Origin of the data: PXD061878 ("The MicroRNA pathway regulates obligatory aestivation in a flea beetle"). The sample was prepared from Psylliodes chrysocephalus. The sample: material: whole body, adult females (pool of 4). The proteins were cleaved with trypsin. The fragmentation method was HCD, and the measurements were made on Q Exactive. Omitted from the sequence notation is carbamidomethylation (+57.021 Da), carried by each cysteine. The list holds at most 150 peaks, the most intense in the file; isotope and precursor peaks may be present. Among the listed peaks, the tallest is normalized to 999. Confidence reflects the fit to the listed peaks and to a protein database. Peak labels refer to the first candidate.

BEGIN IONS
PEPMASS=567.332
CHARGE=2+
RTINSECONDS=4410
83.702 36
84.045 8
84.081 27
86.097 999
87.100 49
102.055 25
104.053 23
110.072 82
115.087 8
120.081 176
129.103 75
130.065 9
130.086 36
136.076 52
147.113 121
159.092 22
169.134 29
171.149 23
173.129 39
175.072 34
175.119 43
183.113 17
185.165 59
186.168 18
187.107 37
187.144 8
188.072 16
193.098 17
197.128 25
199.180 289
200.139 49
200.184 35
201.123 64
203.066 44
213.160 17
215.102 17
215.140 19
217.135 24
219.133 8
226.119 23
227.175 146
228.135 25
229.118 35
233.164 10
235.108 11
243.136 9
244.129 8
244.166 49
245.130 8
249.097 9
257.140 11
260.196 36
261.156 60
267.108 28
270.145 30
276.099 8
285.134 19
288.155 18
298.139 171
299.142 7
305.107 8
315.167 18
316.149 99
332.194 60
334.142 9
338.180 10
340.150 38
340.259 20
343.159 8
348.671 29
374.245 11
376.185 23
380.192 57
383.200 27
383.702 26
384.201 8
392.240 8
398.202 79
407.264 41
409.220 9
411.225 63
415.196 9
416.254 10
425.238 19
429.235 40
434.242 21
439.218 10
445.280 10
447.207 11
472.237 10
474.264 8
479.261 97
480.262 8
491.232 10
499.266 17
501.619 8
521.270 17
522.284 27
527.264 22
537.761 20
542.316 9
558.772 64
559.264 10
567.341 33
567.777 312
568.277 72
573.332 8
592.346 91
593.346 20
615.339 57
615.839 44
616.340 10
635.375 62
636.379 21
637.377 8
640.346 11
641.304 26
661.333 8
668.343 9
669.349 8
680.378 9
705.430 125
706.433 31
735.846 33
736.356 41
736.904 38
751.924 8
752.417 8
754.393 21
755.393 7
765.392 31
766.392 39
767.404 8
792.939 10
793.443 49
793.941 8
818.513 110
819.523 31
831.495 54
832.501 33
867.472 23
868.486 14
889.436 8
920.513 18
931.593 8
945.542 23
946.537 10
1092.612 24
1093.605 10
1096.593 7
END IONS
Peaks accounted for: y1 = 147.113, y2 = 261.156, y3 = 332.194, y4 = 479.261, y5 = 592.346, y6 = 705.430, y7 = 818.513, y8 = 931.593, b2 = 203.066, b3 = 316.149, b4 = 429.235, b5 = 542.316, y1-H2O = 129.103, y1-NH3 = 130.086, y2-NH3 = 244.129, y3-NH3 = 315.167, b3-H2O = 298.139, b4-H2O = 411.225, a2 = 175.072, a3 = 288.155, SI-CO internal = 173.129, SI-H2O internal = 183.113, IL-CO internal = 199.180, SI internal = 201.123, IL internal = 227.175, ILL internal = 340.259, LIF internal = 374.245, LIFA internal = 445.280, K-NH3 immonium = 84.081, L/I immonium = 86.097, F immonium = 120.081, L/I immonium 13C = 87.100, IL-CO internal 13C = 200.184, b3-H2O 13C = 299.142, y4 13C = 480.262, y5 13C = 593.346, y6 13C = 706.433, y7 13C = 819.523
Peptide call: DSILLIFANK
Match confidence: 0.99
Calculated mass: 1132.6492 Da
Intensity explained: 53%
Bond coverage: 8 of 9
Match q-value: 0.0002
Protein match: ADP-ribosylation factor (PSYICH_LOCUS8287, A0A9P0GF68)
Protein positions: 118-127
Organism: Psylliodes chrysocephalus
Stretches of unproven order: D1-S2